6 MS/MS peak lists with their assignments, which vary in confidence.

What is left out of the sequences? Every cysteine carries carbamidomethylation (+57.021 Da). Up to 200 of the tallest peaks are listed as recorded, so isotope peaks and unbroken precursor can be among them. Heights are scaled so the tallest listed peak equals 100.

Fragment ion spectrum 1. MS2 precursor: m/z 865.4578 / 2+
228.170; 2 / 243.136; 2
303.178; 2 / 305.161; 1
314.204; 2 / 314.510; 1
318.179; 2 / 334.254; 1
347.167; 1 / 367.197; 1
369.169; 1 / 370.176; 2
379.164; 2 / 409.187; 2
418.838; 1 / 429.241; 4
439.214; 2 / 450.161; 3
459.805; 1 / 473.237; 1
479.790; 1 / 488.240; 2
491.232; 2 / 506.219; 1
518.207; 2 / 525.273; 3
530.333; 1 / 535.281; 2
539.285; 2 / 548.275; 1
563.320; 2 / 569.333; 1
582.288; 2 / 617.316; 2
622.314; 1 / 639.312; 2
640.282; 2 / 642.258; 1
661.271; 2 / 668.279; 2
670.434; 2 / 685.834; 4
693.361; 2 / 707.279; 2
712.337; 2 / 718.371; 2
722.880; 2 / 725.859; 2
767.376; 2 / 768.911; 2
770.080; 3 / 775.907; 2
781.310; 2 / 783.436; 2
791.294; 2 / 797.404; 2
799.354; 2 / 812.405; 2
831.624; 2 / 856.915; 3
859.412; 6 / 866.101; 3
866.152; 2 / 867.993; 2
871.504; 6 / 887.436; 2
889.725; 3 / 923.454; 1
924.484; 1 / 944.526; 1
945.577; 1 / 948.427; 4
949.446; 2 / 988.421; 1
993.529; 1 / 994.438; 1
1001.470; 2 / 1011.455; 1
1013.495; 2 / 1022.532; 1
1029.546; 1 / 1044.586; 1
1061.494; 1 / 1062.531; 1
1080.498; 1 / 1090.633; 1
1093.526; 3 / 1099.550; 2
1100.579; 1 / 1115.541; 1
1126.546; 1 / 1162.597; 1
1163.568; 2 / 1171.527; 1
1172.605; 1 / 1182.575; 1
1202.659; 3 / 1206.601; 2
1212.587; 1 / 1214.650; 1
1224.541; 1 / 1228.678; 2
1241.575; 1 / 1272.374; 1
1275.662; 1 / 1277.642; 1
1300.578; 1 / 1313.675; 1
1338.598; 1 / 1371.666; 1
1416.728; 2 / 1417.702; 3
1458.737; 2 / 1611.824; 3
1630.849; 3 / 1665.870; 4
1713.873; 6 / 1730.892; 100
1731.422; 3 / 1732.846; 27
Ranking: none found

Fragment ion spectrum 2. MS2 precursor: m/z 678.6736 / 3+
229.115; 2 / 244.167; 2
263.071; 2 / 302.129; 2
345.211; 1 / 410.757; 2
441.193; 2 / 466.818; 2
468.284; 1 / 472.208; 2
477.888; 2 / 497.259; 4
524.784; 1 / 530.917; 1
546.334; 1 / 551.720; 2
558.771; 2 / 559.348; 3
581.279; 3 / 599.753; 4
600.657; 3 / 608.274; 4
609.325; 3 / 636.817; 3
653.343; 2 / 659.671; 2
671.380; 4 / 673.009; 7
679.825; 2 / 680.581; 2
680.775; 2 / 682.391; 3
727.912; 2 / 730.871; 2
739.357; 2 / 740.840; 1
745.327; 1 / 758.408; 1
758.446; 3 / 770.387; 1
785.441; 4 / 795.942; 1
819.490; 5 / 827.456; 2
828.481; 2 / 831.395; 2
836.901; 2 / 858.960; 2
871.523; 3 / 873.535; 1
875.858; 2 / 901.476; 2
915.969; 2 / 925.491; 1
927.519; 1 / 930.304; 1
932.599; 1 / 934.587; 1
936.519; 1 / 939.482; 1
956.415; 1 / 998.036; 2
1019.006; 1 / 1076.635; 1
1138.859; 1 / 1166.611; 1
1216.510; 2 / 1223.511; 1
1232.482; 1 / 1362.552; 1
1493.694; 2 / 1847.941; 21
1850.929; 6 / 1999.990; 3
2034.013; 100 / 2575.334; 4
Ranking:
1. GEMM[Oxidation]DLQHGSLFLK[hydroxyisobutyryl]TPK: medium, 80%
2. GEM[Oxidation]MDLQHGSLFLK[hydroxyisobutyryl]TPK: very low, 5%
3. something else: very low, 15%
The fragments leave the site open.
Marked peaks for the leading candidate: y2 at 244.167; y3 at 345.211; b10(2+) at 551.720; y4 at 559.348; b11-NH3(2+) at 599.753; y16(3+) at 659.671; y11(2+) at 671.380; precursor-NH3(3+) at 673.009; y12(2+) at 727.912; y13(2+) at 785.441; y6 at 819.490; b14-NH3(2+) at 836.901; y14(2+) at 858.960; y15-NH3(2+) at 915.969; y7 at 932.599; y9 at 1076.635; y15 at 1847.941; precursor at 2034.013

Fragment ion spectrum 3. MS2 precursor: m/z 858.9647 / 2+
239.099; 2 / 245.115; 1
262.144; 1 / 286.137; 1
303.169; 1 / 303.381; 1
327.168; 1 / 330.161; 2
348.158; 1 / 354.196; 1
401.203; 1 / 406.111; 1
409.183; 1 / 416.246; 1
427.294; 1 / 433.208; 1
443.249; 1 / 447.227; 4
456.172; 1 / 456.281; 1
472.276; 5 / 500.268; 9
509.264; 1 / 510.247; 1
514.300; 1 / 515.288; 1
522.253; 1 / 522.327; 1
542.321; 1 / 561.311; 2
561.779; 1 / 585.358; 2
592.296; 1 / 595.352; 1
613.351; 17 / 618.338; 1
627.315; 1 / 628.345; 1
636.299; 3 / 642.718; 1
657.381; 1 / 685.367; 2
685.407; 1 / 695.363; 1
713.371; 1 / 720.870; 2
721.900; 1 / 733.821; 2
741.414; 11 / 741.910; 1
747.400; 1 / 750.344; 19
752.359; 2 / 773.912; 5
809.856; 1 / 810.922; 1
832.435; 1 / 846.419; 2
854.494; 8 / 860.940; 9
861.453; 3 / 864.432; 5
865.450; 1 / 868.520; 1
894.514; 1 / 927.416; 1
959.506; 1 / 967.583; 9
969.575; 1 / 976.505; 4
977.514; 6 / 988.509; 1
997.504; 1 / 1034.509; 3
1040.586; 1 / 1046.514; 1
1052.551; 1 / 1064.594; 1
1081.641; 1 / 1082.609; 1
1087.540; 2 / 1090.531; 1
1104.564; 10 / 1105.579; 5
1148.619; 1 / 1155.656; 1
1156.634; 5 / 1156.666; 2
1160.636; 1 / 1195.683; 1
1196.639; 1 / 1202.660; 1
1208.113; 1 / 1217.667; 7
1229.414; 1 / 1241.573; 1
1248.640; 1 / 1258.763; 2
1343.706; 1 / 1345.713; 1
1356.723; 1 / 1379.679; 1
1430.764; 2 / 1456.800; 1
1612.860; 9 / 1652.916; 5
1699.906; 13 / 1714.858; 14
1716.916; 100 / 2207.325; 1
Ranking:
1. VADK[hydroxyisobutyryl]IQLINNM[Oxidation]LDK: fairly high, 85%
2. something else: very low, 15%
Marked peaks: y2-NH3 at 245.115; y2 at 262.144; b3 at 286.137; internal ADK[hydroxyisobutyryl] at 401.203; internal DK[hydroxyisobutyryl]I at 443.249; internal K[hydroxyisobutyryl]IQ at 456.281; a4 at 472.276; b4 at 500.268; y4 at 522.253; a5 at 585.358; b5-H2O at 595.352; b5 at 613.351; y5 at 636.299; b6 at 741.414; y12-CH4SO(2+) at 741.910; y6 at 750.344; y12(2+) at 773.912; y7-NH3 at 846.419; b7 at 854.494; b8 at 967.583; y8 at 976.505; b9-NH3 at 1064.594; b9 at 1081.641; y9-NH3 at 1087.540; y9 at 1104.564; b10 at 1195.683; y10 at 1217.667; precursor at 1716.916

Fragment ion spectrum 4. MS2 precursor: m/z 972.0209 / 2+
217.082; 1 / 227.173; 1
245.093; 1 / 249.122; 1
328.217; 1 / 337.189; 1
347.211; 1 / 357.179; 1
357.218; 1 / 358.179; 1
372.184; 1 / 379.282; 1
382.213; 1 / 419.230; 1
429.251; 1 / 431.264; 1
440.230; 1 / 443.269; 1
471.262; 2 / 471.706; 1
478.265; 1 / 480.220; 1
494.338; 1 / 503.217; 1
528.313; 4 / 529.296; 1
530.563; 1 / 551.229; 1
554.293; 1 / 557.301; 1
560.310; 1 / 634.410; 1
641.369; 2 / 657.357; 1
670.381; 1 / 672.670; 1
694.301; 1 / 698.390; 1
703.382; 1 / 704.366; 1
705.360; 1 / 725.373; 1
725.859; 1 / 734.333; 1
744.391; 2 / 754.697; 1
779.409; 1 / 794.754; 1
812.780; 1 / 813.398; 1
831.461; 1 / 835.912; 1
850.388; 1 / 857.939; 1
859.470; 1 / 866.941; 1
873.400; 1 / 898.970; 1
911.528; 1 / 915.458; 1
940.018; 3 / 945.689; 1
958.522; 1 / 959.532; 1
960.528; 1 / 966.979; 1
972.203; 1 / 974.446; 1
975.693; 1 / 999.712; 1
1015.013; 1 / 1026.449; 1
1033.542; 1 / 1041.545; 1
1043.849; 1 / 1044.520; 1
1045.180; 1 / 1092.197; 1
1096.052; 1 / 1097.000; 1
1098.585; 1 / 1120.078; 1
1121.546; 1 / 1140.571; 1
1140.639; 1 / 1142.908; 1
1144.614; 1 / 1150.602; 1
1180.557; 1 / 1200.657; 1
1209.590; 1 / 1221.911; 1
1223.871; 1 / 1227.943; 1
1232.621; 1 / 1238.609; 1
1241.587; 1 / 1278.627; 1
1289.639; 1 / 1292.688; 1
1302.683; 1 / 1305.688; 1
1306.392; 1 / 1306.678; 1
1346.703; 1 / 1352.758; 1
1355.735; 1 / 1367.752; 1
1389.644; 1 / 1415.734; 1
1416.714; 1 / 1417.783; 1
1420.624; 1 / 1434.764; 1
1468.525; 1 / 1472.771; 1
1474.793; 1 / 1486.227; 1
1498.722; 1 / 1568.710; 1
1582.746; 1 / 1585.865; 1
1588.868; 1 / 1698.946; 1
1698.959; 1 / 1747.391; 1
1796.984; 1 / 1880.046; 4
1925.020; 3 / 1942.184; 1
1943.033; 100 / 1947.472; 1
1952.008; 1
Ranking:
1. M[Oxidation]PLIGLGTWK[hydroxyisobutyryl]SEPGQVK: very low, 35%
2. something else: medium, 65%
Marked peaks: b2 at 245.093; y3-NH3 at 357.218; b3 at 358.179; y4 at 431.264; a4 at 443.269; b4 at 471.262; y5 at 528.313; b6 at 641.369; y6 at 657.357; b7 at 698.390; y7 at 744.391; b16(2+) at 898.970; precursor-CH4SO(2+) at 940.018; y8 at 958.522; y8 13C at 959.532; y11 at 1302.683; b12 at 1415.734; y13 at 1472.771; y14 at 1585.865; y15 at 1698.946; precursor at 1943.033

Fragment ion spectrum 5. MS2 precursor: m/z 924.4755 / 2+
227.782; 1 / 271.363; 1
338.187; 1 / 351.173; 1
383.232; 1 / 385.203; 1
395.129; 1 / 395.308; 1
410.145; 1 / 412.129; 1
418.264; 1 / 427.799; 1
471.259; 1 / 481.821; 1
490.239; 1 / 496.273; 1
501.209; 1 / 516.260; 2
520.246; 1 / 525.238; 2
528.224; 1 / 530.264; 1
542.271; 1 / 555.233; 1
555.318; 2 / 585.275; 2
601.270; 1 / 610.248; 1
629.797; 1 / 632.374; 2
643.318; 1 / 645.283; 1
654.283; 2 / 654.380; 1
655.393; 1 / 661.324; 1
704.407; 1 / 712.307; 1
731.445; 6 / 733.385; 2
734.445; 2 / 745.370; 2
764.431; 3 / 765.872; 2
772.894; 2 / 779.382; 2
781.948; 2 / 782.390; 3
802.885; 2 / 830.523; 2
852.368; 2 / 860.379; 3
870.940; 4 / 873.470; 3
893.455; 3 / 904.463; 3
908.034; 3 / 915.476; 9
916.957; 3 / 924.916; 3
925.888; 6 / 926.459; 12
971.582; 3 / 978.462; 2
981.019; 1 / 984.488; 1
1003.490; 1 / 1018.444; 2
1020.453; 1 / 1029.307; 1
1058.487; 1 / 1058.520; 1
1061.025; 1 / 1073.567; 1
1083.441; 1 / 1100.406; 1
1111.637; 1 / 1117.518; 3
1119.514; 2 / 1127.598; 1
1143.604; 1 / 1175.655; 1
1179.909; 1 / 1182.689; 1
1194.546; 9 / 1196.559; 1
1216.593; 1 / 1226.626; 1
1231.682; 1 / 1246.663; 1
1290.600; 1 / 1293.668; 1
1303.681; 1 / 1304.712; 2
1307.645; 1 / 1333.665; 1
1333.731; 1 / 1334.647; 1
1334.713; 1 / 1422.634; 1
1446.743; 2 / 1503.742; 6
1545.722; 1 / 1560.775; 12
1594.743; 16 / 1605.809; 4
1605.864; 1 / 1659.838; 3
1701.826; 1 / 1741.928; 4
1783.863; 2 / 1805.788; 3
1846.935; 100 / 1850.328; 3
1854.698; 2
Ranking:
1. AAQLCGAGM[Oxidation]AAVVEK[hydroxyisobutyryl]IR isolated at M+1: very low, 25%
2. MAKPTRRGNGTSSESLR: very low, 20%
3. something else: low, 55%
Another sequence also explains some of the peaks.
Marked peaks for the leading candidate: b6 at 601.270; b8-NH3 at 712.307; precursor-NH3(2+) at 915.476; y8 at 971.582; b11 at 1018.444; y10-CH4SO at 1111.637; b12 at 1117.518; y10 at 1175.655; b13 at 1216.593; y11 at 1246.663; y12 at 1303.681; precursor at 1846.935

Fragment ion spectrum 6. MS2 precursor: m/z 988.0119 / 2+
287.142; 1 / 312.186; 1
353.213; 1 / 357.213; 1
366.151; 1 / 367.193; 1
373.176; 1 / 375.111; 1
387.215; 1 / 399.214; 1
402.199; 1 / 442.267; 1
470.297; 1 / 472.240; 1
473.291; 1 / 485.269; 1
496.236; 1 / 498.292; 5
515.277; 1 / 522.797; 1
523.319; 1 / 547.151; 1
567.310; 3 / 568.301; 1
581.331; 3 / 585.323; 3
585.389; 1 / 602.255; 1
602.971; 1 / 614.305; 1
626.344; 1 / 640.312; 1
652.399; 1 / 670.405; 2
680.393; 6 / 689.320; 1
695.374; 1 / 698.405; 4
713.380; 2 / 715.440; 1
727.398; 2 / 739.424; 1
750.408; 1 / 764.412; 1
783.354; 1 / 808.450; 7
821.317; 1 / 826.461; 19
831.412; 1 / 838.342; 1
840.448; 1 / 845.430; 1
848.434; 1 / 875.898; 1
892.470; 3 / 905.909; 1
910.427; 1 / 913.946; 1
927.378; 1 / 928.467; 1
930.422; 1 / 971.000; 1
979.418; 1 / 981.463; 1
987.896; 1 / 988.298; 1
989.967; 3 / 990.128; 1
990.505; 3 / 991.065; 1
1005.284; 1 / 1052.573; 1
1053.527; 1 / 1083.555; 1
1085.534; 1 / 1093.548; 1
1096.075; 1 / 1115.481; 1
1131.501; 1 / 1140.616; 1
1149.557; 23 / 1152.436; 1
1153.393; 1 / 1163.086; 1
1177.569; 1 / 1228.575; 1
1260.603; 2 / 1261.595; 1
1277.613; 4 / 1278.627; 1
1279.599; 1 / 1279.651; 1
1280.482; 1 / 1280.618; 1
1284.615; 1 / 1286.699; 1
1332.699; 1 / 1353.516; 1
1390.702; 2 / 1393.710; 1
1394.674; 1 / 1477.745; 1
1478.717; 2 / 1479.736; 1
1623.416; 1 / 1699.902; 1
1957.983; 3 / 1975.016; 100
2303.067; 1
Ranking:
1. LGDVISIQPCPDVK[hydroxyisobutyryl]YGK: low, 40%
2. something else: low, 60%
Marked peaks: y3 at 367.193; internal ISIQ at 442.267; a5 at 470.297; b5 at 498.292; b6-H2O at 567.310; y4 at 581.331; b6 at 585.323; y5 at 680.393; b7 at 698.405; b8-H2O at 808.450; b8 at 826.461; y7 at 892.470; b10 at 1083.555; y9 at 1149.557; y10-NH3 at 1260.603; y10-NH3 13C at 1261.595; y10 at 1277.613; y10 13C at 1278.627; y11 at 1390.702; b13 at 1394.674; y12 at 1477.745; precursor at 1975.016

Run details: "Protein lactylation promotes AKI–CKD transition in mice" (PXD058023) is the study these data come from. Sample from Mus musculus. enzyme=trypsin. Instrument = timsTOF Pro. Fragments with a clear isotope pattern were recalculated as singly charged ions.